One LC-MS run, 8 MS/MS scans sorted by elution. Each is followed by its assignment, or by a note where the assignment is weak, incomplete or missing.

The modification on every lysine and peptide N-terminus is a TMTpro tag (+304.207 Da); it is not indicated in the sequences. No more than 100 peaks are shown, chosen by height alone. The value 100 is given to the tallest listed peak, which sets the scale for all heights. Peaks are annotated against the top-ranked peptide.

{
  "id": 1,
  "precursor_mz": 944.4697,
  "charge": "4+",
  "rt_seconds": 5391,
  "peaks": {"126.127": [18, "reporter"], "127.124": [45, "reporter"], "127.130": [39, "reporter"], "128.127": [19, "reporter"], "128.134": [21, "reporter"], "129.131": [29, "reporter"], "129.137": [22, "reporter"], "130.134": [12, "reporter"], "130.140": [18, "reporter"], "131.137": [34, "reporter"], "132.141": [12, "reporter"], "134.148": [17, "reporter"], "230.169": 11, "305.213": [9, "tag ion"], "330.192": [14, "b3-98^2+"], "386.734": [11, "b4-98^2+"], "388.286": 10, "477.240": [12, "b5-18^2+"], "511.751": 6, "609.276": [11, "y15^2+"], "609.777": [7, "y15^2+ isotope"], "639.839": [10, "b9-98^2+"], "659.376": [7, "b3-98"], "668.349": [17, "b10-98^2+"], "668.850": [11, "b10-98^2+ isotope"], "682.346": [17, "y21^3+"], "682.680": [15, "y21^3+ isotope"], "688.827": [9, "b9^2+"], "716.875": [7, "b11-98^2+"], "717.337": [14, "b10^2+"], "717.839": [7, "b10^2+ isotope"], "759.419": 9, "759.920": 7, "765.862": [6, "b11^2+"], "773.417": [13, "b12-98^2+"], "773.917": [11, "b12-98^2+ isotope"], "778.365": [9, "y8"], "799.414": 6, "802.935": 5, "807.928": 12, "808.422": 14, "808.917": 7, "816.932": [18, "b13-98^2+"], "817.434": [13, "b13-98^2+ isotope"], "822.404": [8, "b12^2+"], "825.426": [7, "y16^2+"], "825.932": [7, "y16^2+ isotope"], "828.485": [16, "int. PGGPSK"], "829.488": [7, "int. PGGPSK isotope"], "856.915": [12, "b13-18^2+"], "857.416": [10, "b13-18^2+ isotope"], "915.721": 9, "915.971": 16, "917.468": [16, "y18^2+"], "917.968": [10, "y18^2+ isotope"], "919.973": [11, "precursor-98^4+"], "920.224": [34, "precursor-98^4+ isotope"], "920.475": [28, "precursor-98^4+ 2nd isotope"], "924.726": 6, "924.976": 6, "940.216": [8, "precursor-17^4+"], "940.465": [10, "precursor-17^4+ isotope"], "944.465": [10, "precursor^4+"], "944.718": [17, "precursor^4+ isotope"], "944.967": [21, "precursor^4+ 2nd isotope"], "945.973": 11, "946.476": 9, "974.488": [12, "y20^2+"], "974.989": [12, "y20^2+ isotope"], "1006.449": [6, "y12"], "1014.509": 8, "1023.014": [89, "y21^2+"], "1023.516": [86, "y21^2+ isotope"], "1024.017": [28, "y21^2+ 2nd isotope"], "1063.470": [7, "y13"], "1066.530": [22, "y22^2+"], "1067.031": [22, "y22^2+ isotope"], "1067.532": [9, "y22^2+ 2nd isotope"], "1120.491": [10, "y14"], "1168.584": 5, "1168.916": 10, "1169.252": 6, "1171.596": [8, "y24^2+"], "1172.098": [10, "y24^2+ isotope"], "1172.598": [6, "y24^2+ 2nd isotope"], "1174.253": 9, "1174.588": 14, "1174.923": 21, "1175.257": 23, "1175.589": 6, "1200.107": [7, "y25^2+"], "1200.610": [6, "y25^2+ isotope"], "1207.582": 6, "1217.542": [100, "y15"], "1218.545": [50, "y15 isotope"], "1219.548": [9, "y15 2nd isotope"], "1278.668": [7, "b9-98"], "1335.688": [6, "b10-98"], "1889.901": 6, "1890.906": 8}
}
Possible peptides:
1. RES(ph)LTSFGNGPLSPGGPSKPGGGGGGPGSSSTSR | very strong
Mods: phosphorylation on S3

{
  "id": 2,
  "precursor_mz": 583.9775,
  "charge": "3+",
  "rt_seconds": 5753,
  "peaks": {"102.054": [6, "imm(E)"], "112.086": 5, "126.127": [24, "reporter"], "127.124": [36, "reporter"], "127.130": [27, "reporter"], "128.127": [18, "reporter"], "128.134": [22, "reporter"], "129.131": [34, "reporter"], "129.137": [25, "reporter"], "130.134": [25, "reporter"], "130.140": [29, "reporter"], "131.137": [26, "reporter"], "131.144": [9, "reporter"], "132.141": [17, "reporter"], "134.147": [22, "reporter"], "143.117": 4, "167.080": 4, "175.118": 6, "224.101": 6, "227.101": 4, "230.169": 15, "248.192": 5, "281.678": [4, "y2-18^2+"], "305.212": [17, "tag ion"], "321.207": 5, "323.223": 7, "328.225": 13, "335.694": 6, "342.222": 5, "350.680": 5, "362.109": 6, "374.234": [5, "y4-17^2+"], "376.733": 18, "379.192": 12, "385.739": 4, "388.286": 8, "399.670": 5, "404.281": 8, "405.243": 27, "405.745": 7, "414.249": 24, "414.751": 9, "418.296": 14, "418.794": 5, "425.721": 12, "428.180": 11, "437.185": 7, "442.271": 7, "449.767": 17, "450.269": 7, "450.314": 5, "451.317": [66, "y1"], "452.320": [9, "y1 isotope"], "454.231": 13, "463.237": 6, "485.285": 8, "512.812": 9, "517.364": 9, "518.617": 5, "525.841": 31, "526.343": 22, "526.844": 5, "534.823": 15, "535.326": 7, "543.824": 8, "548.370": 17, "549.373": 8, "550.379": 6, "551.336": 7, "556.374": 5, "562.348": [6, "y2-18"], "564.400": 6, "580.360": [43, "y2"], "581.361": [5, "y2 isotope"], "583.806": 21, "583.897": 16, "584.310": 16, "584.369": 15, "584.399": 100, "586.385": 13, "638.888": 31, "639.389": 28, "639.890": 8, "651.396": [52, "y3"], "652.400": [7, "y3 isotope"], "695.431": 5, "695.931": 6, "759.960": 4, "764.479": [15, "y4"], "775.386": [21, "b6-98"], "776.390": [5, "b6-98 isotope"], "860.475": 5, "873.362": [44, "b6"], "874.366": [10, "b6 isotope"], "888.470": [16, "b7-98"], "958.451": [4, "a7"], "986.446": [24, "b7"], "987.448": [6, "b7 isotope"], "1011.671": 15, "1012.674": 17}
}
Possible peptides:
1. S(ph)GGTEGLLAEK | strong
2. SGGT(ph)EGLLAEK | very weak
The peaks do not settle the modification site.
Mods: phosphorylation on S1

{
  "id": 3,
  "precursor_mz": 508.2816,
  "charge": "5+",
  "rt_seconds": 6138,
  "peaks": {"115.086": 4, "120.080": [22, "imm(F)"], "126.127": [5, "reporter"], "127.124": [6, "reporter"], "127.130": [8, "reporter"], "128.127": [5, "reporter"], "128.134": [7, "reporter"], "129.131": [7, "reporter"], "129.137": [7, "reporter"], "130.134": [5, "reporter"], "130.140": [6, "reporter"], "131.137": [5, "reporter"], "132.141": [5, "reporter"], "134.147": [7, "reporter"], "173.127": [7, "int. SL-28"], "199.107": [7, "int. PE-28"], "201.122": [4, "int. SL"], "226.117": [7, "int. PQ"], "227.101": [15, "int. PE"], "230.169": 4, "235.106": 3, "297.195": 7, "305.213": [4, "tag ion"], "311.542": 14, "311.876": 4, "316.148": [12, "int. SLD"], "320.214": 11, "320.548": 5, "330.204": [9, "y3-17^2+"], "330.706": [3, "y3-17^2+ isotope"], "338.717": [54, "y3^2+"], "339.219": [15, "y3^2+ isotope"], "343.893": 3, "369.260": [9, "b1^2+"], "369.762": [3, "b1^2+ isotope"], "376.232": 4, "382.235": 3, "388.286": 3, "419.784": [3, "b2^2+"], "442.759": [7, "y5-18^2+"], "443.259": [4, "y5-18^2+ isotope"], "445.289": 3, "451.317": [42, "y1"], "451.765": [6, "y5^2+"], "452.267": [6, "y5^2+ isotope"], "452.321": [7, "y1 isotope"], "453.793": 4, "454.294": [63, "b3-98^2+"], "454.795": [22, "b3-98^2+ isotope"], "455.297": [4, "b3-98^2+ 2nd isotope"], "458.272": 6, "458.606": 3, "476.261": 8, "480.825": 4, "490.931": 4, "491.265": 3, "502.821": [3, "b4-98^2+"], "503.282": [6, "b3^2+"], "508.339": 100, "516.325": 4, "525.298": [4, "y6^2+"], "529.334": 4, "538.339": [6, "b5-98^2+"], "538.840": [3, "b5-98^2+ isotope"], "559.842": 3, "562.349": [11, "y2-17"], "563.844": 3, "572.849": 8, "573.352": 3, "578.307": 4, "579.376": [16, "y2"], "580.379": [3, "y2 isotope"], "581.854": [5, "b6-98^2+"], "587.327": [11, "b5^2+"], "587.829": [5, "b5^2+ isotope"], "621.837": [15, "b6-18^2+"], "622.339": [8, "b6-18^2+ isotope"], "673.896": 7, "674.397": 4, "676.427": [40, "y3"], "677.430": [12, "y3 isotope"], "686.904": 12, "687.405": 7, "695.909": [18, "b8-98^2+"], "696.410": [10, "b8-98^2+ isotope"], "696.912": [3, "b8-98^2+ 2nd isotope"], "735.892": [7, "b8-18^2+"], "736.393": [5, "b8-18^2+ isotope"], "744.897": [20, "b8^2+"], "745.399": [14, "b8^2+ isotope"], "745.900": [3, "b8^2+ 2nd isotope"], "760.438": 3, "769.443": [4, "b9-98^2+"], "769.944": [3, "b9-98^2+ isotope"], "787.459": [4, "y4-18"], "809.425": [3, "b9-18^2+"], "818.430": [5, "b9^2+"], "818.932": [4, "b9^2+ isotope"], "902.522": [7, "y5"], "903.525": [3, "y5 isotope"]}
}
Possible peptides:
1. KTS(ph)PASLDFPEPQK | very strong
Mods: phosphorylation on S3

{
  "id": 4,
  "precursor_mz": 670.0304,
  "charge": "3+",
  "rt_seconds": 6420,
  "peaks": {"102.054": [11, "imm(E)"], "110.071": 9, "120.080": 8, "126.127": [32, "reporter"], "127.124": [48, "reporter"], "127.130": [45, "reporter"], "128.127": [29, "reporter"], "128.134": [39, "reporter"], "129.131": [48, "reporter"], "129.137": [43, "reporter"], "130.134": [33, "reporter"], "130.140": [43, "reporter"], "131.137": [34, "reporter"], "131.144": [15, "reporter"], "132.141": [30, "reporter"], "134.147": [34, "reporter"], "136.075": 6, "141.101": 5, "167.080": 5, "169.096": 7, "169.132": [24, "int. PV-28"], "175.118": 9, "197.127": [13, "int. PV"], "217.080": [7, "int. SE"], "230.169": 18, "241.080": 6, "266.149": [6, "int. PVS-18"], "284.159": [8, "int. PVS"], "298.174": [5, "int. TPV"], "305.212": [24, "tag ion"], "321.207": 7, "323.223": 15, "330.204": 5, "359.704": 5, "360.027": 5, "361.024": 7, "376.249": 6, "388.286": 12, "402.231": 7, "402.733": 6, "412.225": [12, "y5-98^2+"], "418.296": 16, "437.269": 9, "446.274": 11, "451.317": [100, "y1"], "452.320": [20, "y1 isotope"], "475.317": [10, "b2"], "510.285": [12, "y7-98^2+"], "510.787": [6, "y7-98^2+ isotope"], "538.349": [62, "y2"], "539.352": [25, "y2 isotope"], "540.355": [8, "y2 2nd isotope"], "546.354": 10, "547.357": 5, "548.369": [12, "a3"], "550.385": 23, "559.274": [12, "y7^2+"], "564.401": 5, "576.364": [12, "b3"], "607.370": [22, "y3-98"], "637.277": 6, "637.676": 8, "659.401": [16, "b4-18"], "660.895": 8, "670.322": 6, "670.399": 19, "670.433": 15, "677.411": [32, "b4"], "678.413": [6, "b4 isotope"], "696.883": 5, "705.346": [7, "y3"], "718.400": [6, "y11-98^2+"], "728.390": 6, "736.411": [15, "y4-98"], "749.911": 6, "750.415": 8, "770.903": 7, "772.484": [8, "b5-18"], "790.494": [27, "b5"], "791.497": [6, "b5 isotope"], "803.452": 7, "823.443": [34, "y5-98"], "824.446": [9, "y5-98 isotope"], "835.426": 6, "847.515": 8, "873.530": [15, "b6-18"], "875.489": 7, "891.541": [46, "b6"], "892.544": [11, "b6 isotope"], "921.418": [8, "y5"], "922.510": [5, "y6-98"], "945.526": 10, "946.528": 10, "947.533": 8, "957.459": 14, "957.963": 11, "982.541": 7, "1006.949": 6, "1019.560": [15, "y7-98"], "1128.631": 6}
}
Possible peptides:
1. GLTTLTPVSES(ph)SK | strong
Mods: phosphorylation on S11

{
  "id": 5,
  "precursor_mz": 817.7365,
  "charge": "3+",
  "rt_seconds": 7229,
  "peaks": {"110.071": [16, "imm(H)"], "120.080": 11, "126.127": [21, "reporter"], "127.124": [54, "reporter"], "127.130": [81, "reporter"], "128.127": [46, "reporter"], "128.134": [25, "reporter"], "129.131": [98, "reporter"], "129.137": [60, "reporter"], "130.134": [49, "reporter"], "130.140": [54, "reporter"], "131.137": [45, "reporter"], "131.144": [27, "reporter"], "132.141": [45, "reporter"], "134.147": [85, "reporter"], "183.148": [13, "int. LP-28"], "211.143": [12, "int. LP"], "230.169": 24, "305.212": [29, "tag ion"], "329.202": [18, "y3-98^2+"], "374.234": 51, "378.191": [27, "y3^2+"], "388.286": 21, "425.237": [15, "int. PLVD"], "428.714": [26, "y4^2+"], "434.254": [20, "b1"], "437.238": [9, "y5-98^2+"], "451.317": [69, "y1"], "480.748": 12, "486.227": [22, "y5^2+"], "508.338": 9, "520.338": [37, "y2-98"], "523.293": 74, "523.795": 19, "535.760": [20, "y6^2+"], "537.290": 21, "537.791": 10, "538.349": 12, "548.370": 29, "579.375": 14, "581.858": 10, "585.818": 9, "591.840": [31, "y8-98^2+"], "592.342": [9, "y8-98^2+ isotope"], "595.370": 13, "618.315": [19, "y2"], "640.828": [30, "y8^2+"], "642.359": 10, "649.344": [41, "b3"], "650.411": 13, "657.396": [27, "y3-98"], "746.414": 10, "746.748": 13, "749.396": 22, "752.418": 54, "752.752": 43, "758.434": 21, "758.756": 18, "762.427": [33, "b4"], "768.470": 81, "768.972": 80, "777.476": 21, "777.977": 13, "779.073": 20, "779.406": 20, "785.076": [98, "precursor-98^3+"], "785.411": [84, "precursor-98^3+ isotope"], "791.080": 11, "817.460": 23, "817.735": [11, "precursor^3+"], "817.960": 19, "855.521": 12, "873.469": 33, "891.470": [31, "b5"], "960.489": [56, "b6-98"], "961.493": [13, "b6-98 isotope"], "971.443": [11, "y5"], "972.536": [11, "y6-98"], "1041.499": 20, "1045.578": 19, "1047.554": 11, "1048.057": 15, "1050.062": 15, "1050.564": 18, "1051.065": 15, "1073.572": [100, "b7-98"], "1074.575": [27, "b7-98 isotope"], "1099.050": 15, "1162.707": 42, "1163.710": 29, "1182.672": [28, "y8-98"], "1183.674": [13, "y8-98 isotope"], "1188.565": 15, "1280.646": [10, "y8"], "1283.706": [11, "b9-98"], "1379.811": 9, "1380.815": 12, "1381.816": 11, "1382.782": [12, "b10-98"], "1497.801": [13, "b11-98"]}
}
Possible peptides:
1. ETNLES(ph)LPLVDTHS(ph)K | very strong
Mods: phosphorylation on S6 and phosphorylation on S14

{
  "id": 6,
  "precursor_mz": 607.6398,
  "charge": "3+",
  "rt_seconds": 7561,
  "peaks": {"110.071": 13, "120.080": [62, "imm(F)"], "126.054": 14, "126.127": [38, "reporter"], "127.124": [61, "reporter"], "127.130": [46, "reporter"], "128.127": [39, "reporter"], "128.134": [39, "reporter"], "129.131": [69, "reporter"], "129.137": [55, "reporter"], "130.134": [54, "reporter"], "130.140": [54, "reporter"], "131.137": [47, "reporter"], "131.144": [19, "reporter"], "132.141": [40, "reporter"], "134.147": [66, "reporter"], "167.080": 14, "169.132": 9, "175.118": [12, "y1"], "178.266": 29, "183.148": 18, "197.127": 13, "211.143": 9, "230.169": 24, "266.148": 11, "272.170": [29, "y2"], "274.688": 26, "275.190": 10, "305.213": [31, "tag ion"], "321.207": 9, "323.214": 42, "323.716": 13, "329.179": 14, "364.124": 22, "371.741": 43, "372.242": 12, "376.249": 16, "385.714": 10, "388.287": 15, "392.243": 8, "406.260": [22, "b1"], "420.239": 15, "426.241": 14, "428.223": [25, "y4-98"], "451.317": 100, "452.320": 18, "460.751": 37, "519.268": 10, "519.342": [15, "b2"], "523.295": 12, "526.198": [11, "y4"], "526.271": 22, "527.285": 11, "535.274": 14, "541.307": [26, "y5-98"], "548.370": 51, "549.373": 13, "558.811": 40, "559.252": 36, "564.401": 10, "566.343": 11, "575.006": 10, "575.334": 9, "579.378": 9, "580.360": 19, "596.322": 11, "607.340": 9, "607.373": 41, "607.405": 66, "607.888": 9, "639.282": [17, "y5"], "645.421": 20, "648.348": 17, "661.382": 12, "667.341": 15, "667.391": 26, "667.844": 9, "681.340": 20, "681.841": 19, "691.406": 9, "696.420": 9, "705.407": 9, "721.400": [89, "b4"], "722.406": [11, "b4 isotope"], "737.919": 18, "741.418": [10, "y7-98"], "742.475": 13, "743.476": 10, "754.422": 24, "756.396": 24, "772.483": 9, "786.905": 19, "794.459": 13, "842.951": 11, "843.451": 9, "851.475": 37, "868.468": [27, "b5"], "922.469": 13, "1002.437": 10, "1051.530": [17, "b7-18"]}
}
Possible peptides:
1. TLSDFNSLISS(ph)PR | moderate
2. TLSDFNSLIS(ph)SPR | very weak
The peaks do not settle the modification site.

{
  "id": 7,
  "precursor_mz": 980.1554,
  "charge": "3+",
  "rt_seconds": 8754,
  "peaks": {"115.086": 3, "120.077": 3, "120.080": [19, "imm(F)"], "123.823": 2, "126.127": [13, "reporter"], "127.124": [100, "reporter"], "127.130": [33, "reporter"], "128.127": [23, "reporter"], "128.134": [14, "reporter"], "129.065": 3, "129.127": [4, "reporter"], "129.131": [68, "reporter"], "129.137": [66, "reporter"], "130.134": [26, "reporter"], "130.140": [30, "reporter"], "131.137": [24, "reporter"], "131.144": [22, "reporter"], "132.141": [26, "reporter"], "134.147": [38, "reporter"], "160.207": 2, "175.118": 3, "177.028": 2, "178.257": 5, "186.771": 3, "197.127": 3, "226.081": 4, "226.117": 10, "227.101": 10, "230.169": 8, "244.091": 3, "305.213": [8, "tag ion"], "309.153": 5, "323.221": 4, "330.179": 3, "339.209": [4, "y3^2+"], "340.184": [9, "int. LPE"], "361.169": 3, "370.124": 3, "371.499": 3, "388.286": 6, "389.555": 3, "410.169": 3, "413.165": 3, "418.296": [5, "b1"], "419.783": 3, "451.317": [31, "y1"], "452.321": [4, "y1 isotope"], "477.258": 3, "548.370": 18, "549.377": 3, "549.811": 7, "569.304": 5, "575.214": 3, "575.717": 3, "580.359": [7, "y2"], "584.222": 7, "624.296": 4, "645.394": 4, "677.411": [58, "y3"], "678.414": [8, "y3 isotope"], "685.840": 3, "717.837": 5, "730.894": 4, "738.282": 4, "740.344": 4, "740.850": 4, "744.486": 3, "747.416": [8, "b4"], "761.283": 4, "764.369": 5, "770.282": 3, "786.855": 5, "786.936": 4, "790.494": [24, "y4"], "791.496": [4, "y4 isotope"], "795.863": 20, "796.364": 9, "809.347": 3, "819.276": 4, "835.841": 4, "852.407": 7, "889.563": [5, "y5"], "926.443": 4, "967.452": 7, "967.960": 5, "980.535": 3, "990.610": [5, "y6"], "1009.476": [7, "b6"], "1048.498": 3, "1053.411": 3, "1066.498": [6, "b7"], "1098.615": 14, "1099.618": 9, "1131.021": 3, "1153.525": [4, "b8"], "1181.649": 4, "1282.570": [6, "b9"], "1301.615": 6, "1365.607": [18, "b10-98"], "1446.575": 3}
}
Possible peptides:
1. IEEAM(ox)DGSET(ph)PQLFTVLPEK | very strong
Mods: oxidation on M5 and phosphorylation on T10

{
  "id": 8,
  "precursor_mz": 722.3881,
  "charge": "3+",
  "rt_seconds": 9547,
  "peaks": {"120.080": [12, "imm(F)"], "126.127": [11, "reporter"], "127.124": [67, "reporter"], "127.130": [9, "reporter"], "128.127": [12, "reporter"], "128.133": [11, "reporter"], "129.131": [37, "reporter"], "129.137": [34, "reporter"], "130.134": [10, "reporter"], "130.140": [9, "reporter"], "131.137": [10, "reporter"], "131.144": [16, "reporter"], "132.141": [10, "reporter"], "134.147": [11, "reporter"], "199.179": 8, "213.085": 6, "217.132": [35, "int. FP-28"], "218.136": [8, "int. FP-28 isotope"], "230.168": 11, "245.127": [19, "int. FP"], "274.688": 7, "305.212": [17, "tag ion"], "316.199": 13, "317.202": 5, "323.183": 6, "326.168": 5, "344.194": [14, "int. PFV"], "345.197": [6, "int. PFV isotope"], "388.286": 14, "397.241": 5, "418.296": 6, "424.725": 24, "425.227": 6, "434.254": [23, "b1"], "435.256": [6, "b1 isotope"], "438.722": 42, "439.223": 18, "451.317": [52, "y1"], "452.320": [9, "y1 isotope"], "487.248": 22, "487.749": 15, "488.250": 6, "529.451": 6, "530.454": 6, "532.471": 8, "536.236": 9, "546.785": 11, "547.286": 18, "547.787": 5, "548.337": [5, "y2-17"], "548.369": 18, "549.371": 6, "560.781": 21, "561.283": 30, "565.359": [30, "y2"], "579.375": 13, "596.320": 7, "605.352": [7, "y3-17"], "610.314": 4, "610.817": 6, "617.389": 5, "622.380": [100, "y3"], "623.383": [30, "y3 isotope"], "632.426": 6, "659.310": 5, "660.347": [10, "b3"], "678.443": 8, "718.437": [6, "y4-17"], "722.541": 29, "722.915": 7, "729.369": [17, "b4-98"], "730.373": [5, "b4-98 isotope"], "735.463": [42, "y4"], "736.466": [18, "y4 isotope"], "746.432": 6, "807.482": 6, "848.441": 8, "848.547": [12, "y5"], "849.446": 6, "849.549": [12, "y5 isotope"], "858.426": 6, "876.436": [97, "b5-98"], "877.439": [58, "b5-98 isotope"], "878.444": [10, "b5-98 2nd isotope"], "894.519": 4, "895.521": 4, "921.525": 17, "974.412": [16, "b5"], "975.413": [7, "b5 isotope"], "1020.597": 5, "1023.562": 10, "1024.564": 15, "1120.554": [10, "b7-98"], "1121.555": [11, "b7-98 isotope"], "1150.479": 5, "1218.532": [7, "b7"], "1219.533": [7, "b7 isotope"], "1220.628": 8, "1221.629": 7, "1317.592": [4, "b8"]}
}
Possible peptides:
1. EPES(ph)FPFVILGNK | very strong
Mods: phosphorylation on S4

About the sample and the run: Experimental condition: fraction: 5. The digestion used trypsin. Fragmentation | HCD.